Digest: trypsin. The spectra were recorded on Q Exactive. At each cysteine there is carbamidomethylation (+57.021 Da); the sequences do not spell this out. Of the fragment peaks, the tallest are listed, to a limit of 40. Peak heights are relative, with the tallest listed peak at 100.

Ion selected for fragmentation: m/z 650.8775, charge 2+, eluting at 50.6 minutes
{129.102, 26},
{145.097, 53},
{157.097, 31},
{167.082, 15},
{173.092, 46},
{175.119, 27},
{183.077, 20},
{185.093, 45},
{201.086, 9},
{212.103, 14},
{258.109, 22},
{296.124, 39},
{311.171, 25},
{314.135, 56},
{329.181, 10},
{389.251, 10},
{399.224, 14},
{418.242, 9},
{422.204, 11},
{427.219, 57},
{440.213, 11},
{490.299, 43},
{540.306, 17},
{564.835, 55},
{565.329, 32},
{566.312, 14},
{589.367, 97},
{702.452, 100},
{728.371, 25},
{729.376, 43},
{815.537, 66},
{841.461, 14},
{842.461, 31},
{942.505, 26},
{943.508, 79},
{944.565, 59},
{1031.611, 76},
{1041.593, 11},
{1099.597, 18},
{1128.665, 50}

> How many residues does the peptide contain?
The peptide has 12 residues.

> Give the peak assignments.
175.119 y1 +R, 389.251 y3 +TL, 490.299 y4 +T, 589.367 y5 +V, 702.452 y6 +I, 815.537 y7 +L, 1031.611 y9 +SE, 1128.665 y10 +P, 564.835 y10^2, 173.092 b2 +TA, 145.097 a2, 157.097 int(PS-CO), 167.082 int(PS-H2O), 185.093 int(PS), 296.124 int(PSE-H2O), 314.135 int(PSE), 427.219 int(PSEL), 540.306 int(PSELI)

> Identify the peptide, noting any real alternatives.
- TAPSELIVTTLR [high]
Likely also present: EAGVTLYFSGVR, charge 2, m/z 649.84; its peaks: 201.086 b2, 258.109 b3, 418.242 y4, 728.371 y6, 841.461 y7, 942.505 y8